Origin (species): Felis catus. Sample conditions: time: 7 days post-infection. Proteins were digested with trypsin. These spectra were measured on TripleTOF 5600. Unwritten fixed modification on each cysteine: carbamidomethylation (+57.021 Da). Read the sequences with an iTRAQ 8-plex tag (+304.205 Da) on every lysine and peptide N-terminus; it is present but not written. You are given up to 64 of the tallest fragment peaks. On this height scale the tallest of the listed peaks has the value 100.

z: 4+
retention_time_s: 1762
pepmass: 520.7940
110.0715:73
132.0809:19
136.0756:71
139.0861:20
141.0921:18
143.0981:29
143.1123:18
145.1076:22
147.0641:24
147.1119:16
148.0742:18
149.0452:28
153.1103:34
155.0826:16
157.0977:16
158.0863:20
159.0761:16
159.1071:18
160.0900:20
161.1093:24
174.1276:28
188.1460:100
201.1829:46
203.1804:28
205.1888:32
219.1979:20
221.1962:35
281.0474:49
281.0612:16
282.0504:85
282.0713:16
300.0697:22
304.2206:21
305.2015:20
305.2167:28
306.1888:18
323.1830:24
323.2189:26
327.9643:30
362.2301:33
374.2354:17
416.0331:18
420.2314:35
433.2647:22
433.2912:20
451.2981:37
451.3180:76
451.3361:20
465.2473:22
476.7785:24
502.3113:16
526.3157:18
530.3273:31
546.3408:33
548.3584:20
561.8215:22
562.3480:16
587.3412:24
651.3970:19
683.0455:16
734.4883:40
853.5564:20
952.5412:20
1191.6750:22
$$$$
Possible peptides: {"RYQSLVASYGEAK": "firm, 98%"}
PTMs: only the fixed ones; Molecular formula: C79[13C]14H150N24[15N]2O27; Precursor mass error: -5.0 ppm; Matched intensity: 17%; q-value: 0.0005; From protein: Myomesin 2 (MYOM2, A0ABI7VVK2); Location: 129-141; Organism: Felis catus; Neutral mass: 2079.147 Da; Order not fixed by the main ion series: R1-S4, S8-G10, E11-A12
Peak labels:
* 136.0756 = imm(Y)
* 420.2314 = b4++
* 451.3180 = y1
* 476.7785 = b5++
* 526.3157 = b6++
* 561.8215 = b7++
* 651.3970 = y3
* 952.5412 = b5
* 1191.6750 = b8-H2O